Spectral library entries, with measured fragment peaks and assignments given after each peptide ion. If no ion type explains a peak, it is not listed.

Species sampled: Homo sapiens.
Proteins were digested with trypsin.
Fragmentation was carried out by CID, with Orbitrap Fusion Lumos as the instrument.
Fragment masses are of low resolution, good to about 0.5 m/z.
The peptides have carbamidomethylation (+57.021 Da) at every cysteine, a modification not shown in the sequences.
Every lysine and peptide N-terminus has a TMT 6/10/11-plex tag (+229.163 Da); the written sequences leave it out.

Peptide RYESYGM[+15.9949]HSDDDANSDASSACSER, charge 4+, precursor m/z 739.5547
(391.3) 7 = y3
(398.8) 5 = y7++
(551.3) 17 = y4
(552.2) 5 = y4 M+1
(568.2) 10 = b12+++
(591.9) 22 = b13+++
(622.3) 22 = y5
(623.4) 8 = y5 M+1
(629.9) 44 = b14+++
(659.0) 23 = b15+++
(697.2) 100 = b16+++
(709.3) 36 = y6
(710.3) 9 = y6 M+1
(721.0) 92 = b17+++
(730.9) 37 = y20+++
(796.6) 55 = y7
(797.4) 12 = y7 M+1
(867.4) 13 = y8
(868.4) 7 = y8 M+1
(887.3) 17 = b13++
(982.5) 10 = y9
(983.4) 6 = y9 M+1
(1045.1) 7 = b16++
(1069.5) 7 = y10
(1070.5) 4 = y10 M+1
(1080.7) 14 = b17++
How sure: 0.99

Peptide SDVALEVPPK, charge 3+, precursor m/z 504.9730
(285.8) 73 = y3++
(376.3) 12 = y1
(377.2) 2 = y1 M+1
(422.8) 22 = b6++
(472.3) 100 = b7++
(473.3) 15 = y2
(474.3) 3 = y2 M+1
(569.3) 12 = b9++
(570.4) 78 = y3
(571.4) 6 = y3 M+1
(669.6) 2 = y4
(715.5) 2 = b5
(844.5) 18 = b6
(845.5) 2 = b6 M+1
(943.6) 30 = b7
(944.6) 4 = b7 M+1
How sure: 0.99

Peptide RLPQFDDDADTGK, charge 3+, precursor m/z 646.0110
(376.3) 7 = y1
(386.4) 4 = b1
(433.4) 16 = y2
(436.3) 3 = b5++
(482.4) 6 = b2-NH3
(493.9) 54 = b6++
(499.4) 3 = b2
(534.4) 43 = y3
(535.4) 3 = y3 M+1
(551.4) 64 = b7++
(609.0) 100 = b8++
(631.4) 6 = y4-H2O
(640.1) 9 = parent-H2O+++
(702.0) 70 = b10++
(707.5) 7 = b4-NH3
(719.4) 6 = y11++
(720.5) 37 = y5
(721.4) 4 = y5 M+1
(724.6) 2 = b4
(752.4) 5 = b11++
(781.0) 3 = b12++
(835.5) 25 = y6
(836.6) 3 = y6 M+1
(854.6) 2 = b5-NH3
(932.5) 2 = y7-H2O
(950.5) 17 = y7
(1065.6) 3 = y8
How sure: 0.99

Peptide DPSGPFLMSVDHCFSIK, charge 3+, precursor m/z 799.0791
(345.2) 48 = b1
(376.3) 56 = y1
(472.4) 21 = b7++ or y2-NH3
(489.4) 25 = y2
(511.0) 56 = y6++
(576.5) 64 = y3
(577.4) 23 = y3 M+1
(586.3) 27 = b4
(618.0) 10 = y8++
(661.6) 22 = y9++
(723.5) 100 = y4
(724.5) 48 = y4 M+1
(727.2) 17 = y10++
(757.3) 65 = b12++
(793.4) 10 = parent-H2O+++
(830.4) 31 = b6
(831.5) 19 = b6 M+1
(837.3) 66 = b13++
(865.5) 14 = y5-H2O
(883.5) 88 = y5
(884.5) 53 = y5 M+1
(905.8) 10 = y13++
(910.9) 38 = b14++
(943.5) 36 = b7
(954.4) 21 = b15++
(1010.9) 15 = b16++
(1020.6) 33 = y6
(1021.6) 20 = y6 M+1
(1074.7) 25 = b8
(1135.6) 31 = y7
(1136.6) 26 = y7 M+1
(1161.6) 10 = b9
(1260.7) 13 = b10
(1375.7) 44 = b11
How sure: 0.99